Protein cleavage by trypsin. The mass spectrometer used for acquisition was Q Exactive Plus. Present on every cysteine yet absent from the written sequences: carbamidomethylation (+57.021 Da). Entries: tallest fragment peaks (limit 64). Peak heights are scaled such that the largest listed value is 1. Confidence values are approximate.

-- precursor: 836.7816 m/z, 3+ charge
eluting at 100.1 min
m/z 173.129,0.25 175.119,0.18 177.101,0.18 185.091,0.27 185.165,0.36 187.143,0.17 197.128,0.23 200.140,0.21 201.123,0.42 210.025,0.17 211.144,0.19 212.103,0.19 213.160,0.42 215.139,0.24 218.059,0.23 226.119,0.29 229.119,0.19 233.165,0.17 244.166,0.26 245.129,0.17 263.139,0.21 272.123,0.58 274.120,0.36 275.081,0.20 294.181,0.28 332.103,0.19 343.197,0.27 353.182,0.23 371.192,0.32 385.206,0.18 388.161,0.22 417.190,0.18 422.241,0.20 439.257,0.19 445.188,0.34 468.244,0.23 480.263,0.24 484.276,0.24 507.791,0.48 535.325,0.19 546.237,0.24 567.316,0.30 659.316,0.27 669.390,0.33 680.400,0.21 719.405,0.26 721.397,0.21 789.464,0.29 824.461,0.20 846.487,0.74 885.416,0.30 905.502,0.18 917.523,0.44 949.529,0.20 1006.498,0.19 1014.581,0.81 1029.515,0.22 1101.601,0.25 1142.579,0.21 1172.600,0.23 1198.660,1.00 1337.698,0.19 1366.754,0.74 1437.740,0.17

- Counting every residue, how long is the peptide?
  Residue count: 24.

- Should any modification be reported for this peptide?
  No, none to report.

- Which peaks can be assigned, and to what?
  294.181 y2+, 480.263 y3+, 789.464 y6+, 846.487 y7+, 917.523 y8+, 1014.581 y9+, 507.791 y9++, 1101.601 y10+, 1198.660 y11+, 1366.754 y13+, 272.123 b3+, 371.192 b4+, 484.276 b5+, 1142.579 b11+, 353.182 b4-H2O+, 567.316 b6-H2O+, 680.400 b7-H2O+, 343.197 a4+, 185.091 int. PS, 185.165 int. VI-CO, 187.143 int. IT-CO, 197.128 int. PV, 211.144 int. IP, 213.160 int. VI, 215.139 int. IT, 218.059 int. GC, 226.119 int. PAG, 275.081 int. CN, 332.103 int. GCN, 385.206 int. GDVI, 388.161 int. CNI, 422.241 int. PAGPV, 445.188 int. LGCN, 535.325 int. PAGPVL

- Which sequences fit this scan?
  * VGDVITLGCNIPAPSPAGPVLWFK (very high)